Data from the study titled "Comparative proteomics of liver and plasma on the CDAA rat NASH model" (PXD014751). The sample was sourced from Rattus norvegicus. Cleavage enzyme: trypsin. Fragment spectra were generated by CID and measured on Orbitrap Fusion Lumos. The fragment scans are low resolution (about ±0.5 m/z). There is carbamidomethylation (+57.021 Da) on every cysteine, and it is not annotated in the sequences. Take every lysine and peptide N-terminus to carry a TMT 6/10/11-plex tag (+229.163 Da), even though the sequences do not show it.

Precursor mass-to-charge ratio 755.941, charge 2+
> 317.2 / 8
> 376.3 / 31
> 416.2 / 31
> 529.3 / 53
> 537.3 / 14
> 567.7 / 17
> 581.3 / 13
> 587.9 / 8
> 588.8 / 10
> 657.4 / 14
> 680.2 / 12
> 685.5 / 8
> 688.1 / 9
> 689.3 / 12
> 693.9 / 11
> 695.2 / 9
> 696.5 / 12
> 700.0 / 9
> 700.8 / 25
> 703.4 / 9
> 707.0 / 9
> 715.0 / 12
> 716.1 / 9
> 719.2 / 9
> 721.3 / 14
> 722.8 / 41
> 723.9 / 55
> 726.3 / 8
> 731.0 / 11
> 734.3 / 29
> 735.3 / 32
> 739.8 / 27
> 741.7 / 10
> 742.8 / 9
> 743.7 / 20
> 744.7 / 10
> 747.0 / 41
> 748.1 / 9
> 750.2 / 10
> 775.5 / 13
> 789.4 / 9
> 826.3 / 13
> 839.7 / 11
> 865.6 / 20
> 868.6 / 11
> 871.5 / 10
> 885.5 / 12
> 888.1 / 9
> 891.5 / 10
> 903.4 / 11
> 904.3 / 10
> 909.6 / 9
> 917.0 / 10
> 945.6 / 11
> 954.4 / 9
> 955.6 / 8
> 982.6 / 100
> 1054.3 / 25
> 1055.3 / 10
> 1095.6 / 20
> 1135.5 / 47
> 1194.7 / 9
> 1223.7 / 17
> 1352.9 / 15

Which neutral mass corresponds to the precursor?
A neutral mass of 1509.867 Da follows from (m/z − 1.00728) × 2.

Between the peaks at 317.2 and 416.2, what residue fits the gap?
Measured gap 99.0 versus residue mass 99.1: a match to valine (V).

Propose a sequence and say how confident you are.
SVLPPSVANELR
How sure: 0.99

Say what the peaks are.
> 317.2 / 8 b1
> 376.3 / 31 ?
> 416.2 / 31 b2
> 529.3 / 53 b3
> 537.3 / 14 ?
> 567.7 / 17 ?
> 581.3 / 13 ?
> 587.9 / 8 ?
> 588.8 / 10 ?
> 657.4 / 14 ?
> 680.2 / 12 ?
> 685.5 / 8 ?
> 688.1 / 9 ?
> 689.3 / 12 ?
> 693.9 / 11 ?
> 695.2 / 9 ?
> 696.5 / 12 ?
> 700.0 / 9 ?
> 700.8 / 25 ?
> 703.4 / 9 ?
> 707.0 / 9 ?
> 715.0 / 12 ?
> 716.1 / 9 ?
> 719.2 / 9 ?
> 721.3 / 14 ?
> 722.8 / 41 ?
> 723.9 / 55 ?
> 726.3 / 8 ?
> 731.0 / 11 ?
> 734.3 / 29 ?
> 735.3 / 32 ?
> 739.8 / 27 ?
> 741.7 / 10 ?
> 742.8 / 9 ?
> 743.7 / 20 ?
> 744.7 / 10 ?
> 747.0 / 41 precursor-18(2+)
> 748.1 / 9 ?
> 750.2 / 10 ?
> 775.5 / 13 ?
> 789.4 / 9 ?
> 826.3 / 13 ?
> 839.7 / 11 ?
> 865.6 / 20 ?
> 868.6 / 11 ?
> 871.5 / 10 ?
> 885.5 / 12 y8
> 888.1 / 9 ?
> 891.5 / 10 b7-18
> 903.4 / 11 ?
> 904.3 / 10 ?
> 909.6 / 9 b7
> 917.0 / 10 ?
> 945.6 / 11 ?
> 954.4 / 9 ?
> 955.6 / 8 ?
> 982.6 / 100 y9
> 1054.3 / 25 ?
> 1055.3 / 10 ?
> 1095.6 / 20 y10
> 1135.5 / 47 ?
> 1194.7 / 9 y11
> 1223.7 / 17 b10
> 1352.9 / 15 ?

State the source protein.
Guanylate cyclase soluble subunit beta-1 (Gucy1b1, P20595), residues 396 to 407.

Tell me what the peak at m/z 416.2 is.
The m/z 416.2 peak is b2, meaning the first 2 residues (SV), charge 1+.

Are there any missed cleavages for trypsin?
Count: 0.

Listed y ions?
y8, y9, y10 and y11.